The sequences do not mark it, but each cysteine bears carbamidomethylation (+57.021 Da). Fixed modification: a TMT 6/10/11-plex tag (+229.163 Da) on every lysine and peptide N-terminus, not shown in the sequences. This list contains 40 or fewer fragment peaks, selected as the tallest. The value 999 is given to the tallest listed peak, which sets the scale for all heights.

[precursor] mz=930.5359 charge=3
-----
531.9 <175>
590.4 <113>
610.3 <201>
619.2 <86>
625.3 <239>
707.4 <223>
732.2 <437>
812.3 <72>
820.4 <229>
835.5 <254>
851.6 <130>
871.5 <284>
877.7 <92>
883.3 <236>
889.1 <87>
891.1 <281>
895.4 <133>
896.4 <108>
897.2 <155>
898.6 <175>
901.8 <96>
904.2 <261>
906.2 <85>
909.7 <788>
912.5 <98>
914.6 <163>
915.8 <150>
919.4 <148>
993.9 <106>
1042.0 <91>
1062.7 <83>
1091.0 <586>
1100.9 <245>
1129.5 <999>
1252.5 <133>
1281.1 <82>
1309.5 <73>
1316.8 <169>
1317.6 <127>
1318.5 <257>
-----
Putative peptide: GPPEPPPVQLELEDKDTLK, probability 0.90
Modifications: only the fixed ones
Formula: C118[13C]12H212N25[15N]3O38
Monoisotopic mass: 2788.5831 Da
Mass error: +1.0 ppm
Peaks accounted for: 590.4 -> y3; 1062.7 -> y5; 531.9 -> y5^2; 895.4 -> y11^2; 993.9 -> y13^2; 1042.0 -> y14^2; 1091.0 -> y15^2; 1252.5 -> y18^2; 835.5 -> y18^3; 610.3 -> b4; 707.4 -> b5; 1100.9 -> b16^2

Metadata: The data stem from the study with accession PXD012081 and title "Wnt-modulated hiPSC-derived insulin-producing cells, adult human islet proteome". The sample material stems from Homo sapiens. Recorded for this sample: run type: fraction series; material: hiPSC-derived pancreatic endocrine cells and adult pancreatic islets (mixed in TMT pool); extract: basic pH reversed-phase peptide fraction. Digestion protease: trypsin. The instrument in this experiment was Orbitrap Fusion; ions were fragmented by CID. Expect fragment mass errors of up to 0.5 m/z.